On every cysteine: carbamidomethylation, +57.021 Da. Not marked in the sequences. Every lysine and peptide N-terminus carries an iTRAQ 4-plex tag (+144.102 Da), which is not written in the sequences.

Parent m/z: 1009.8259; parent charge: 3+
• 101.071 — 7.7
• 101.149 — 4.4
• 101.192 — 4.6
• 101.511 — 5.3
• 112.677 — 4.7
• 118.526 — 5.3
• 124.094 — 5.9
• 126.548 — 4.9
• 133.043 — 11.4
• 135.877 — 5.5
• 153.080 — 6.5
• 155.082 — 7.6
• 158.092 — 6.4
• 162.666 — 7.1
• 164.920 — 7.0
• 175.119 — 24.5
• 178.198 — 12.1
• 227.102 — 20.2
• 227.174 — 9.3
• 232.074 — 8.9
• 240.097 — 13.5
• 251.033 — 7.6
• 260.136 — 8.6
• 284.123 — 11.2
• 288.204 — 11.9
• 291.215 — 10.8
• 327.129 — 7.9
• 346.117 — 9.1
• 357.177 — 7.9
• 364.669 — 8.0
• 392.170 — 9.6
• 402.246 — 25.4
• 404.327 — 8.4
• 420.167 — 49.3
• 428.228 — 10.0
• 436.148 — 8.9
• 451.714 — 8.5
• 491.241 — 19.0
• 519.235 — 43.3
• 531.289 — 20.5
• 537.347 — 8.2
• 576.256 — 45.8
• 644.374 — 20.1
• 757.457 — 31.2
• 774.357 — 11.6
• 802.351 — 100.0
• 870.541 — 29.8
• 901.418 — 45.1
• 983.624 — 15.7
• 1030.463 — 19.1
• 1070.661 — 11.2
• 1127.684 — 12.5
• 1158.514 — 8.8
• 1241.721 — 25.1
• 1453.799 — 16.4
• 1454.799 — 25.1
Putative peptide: DCVGPEVEQACANPDNGSIILLENLR
Conf.: 99%
PTMs: only the fixed ones
Chemical formula: C123[13C]3H207N36[15N]O45S2
Calculated monoisotopic mass: 3026.4559 Da
Bond coverage: 20 of 25
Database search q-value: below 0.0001
From protein: Phosphoglycerate kinase 2 (Pgk2, P09041)
Residues: 98-123
Organism: Mus musculus
Neutral mass: 3026.456 Da
Order taken from the database: P5-E6, A10-N13, P14-D15
Annotation: 175.119: y1; 288.204: y2; 402.246: y3; 531.289: y4; 644.374: y5; 757.457: y6; 870.541: y7; 983.624: y8; 1070.661: y9; 1127.684: y10; 1241.721: y11; 1453.799: y13; 260.136: b1; 420.167: b2; 519.235: b3; 576.256: b4; 802.351: b6; 901.418: b7; 1030.463: b8; 1158.514: b9; 158.092: y1-NH3; 392.170: a2; 491.241: a3; 774.357: a6; 155.082: int GP; 227.102: int PE; 227.174: int II; 232.074: int AC; 284.123: int GPE; 327.129: int NPD; 346.117: int CAN; 357.177: int VEQ; 101.071: imm. Q; 133.043: imm. C(cam); 1454.799: y13 isotope

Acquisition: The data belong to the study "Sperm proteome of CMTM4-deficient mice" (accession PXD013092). Biological source: Mus musculus. Recorded for this sample: material: sperm; itraq mix: Cmtm4 knockout and wild type. The sample was digested using trypsin. Run on Q Exactive.